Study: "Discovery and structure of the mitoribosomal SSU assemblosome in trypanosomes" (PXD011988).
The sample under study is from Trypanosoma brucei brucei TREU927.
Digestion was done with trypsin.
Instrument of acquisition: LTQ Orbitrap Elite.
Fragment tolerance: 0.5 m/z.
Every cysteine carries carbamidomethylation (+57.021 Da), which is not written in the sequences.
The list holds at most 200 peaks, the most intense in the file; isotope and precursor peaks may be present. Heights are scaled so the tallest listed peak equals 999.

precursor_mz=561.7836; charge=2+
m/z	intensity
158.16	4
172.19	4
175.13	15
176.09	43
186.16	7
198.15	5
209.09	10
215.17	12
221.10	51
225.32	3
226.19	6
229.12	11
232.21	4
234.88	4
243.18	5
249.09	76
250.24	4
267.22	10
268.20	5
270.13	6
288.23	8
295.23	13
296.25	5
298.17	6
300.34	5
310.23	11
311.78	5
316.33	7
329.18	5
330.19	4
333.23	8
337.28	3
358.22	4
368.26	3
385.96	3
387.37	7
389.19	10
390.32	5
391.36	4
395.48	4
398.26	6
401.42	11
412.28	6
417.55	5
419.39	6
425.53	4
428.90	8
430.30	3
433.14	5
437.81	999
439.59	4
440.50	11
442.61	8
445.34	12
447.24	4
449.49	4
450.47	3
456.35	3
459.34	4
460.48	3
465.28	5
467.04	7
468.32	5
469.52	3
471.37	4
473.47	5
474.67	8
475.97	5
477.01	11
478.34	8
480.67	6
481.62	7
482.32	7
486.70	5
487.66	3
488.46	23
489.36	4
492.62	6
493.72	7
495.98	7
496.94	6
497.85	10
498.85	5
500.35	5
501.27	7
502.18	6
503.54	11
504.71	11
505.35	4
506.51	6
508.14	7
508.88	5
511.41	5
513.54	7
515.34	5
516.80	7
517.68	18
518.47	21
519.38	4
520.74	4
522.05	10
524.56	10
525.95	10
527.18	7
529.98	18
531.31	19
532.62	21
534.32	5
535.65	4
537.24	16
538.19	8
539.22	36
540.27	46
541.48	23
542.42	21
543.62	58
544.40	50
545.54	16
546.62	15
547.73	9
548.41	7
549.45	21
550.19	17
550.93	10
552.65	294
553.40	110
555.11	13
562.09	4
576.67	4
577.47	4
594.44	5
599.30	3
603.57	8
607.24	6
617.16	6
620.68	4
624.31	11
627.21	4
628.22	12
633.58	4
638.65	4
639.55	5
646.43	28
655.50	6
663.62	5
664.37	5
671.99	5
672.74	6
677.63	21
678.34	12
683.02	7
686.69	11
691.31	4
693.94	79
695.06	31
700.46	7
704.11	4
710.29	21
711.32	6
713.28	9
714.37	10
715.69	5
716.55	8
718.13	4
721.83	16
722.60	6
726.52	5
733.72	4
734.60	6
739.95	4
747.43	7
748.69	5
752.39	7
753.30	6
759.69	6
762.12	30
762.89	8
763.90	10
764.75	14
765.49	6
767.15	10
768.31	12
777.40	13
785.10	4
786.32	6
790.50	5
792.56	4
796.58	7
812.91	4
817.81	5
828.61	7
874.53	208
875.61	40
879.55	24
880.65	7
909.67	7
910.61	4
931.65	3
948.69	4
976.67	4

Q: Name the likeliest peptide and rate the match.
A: FTPMQETLR, probability 0.99

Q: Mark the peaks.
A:
- y4, 518.47
- y5, 646.43
- y7, 874.53
- y7^2+, 437.81
- y8^2+, 488.46
- b2, 249.09
- a2, 221.10
- precursor-H2O^2+, 552.65
- y4 isotope, 519.38
- y7 isotope, 875.61

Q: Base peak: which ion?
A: Ion: y7^2+. m/z: 437.81. Corresponds to the last 7 residues (PMQETLR), charge 2+.

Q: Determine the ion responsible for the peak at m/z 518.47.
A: The annotation at m/z 518.47 is y4, which stands for the last 4 residues (ETLR), charge 1+.

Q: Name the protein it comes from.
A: NAD-dependent epimerase/dehydratase domain-containing protein (Tb04.2L9.850, Q581S7), residues 447 to 455.

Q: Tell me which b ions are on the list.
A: b2.